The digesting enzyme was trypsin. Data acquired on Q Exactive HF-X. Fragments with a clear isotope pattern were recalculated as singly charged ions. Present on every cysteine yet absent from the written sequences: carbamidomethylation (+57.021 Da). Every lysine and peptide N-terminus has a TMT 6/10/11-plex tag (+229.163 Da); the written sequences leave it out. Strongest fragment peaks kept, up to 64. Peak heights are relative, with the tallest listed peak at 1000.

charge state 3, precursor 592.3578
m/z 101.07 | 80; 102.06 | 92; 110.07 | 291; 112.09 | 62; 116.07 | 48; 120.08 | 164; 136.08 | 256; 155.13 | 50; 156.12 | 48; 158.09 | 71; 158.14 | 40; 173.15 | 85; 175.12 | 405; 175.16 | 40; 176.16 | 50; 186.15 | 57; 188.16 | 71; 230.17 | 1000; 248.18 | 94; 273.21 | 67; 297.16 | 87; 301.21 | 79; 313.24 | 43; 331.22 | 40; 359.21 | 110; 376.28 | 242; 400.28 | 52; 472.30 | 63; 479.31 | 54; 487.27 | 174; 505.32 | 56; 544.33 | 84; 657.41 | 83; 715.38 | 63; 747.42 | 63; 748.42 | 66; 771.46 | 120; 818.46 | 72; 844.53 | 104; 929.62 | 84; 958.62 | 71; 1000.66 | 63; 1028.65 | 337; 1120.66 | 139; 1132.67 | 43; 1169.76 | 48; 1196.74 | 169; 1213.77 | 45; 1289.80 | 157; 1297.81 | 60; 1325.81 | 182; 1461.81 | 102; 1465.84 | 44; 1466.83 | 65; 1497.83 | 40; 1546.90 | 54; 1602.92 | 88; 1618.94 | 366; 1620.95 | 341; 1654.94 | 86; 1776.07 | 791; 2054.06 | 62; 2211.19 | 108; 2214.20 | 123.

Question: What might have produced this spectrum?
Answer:
  AADKLAPAQYIR, probability 99%

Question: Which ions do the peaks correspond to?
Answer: 175.12 y1, 747.42 y6, 818.46 y7, 301.21 b1, 487.27 b3, 844.53 b4, 479.31 b5++, 1028.65 b6, 1196.74 b8, 158.09 y1-NH3, 273.21 a1, 1000.66 a6, 297.16 internal PAQ, 544.33 internal ADK, 657.41 internal ADKL, 101.07 Q immonium, 112.09 R-NH3 immonium, 136.08 Y immonium, 230.17 tag ion

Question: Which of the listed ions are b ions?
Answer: b1, b3, b4, b5, b6 and b8.

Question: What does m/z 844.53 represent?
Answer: m/z: 844.53 | Ion: b4 | Description: the first 4 residues (AADK), charge 1+

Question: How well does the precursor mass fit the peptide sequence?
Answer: We calculate m/z 592.3575, so the error is +0.5 ppm.